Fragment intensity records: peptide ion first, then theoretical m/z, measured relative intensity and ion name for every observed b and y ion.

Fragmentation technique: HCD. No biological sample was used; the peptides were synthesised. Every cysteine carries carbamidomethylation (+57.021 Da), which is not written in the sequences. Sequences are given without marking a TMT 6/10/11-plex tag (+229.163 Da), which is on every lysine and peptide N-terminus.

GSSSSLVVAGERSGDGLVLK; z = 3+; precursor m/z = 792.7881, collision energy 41
287.192 [17] b1
374.224 [15] b2
376.276 [90] y1
461.256 [14] b3
489.360 [56] y2
548.288 [16] b4
587.361 [11] y9²⁺
588.428 [28] y3
635.320 [59] b5
680.393 [18] y11²⁺
701.512 [4] y4
715.912 [5] y12²⁺
723.891 [4] b13²⁺
748.404 [81] b6
758.534 [65] y5
809.915 [100] b15²⁺
814.980 [5] y14²⁺
838.426 [10] b16²⁺
847.472 [64] b7
894.968 [14] b17²⁺
930.582 [12] y7
944.502 [13] b18²⁺
946.541 [27] b8
1001.044 [7] b19²⁺
1017.614 [24] y8
1074.599 [11] b10
1203.642 [8] b11

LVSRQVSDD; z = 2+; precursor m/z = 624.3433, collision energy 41
134.045 [12] y1
249.072 [26] y2
336.104 [14] y3
343.232 [39] b4²⁺
343.254 [47] b1
407.261 [25] b5²⁺
435.172 [4] y4
442.323 [79] b2
456.795 [7] b6²⁺
500.311 [20] b7²⁺
529.355 [35] b3
557.825 [100] b8²⁺
685.456 [27] b4
719.332 [5] y6
806.364 [14] y7
905.432 [27] y8

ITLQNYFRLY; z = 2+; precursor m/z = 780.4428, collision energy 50
182.081 [9] y1
295.165 [7] y2
343.254 [77] b1
444.302 [100] b2
451.266 [9] y3
557.386 [51] b3
598.335 [7] y4
685.445 [38] b4
761.398 [2] y5
799.488 [20] b5
875.441 [1] y6